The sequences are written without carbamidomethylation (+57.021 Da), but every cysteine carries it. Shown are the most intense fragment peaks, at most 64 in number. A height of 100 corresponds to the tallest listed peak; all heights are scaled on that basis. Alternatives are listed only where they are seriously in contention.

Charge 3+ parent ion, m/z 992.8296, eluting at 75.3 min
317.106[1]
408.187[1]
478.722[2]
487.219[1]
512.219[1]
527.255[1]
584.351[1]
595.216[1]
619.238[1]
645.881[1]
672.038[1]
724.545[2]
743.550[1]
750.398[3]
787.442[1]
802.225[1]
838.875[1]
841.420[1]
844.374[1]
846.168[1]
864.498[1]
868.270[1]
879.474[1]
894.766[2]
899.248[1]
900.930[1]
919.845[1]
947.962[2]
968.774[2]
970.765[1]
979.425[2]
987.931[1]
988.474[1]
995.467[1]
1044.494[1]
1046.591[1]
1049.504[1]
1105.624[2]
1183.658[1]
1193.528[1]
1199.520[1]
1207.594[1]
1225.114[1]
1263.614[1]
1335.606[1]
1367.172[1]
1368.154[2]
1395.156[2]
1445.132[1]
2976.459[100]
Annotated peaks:
b8²⁺: 478.722
b9²⁺: 527.255
b7: 841.420
b15²⁺: 844.374
y7: 879.474
b19²⁺: 1049.504
y9: 1105.624
b24²⁺: 1367.172
Candidates:
  VVVHENYDPVSMDSDLALLQLHEQPK (0.90)
Modifications: none
Explained intensity: 7%
Bond coverage: 7 of 25
Precursor neutral mass: 2975.467 Da
Order not shown by the fragments: V1-Y7, V10-D15, L16-A17, Q20-Q24, P25-K26

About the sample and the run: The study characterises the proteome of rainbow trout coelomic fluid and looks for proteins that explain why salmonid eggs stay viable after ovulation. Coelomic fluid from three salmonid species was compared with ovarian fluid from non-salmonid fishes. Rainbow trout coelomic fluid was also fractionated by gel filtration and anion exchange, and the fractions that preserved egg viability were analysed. The sample was digested using trypsin. The instrument was timsTOF Pro.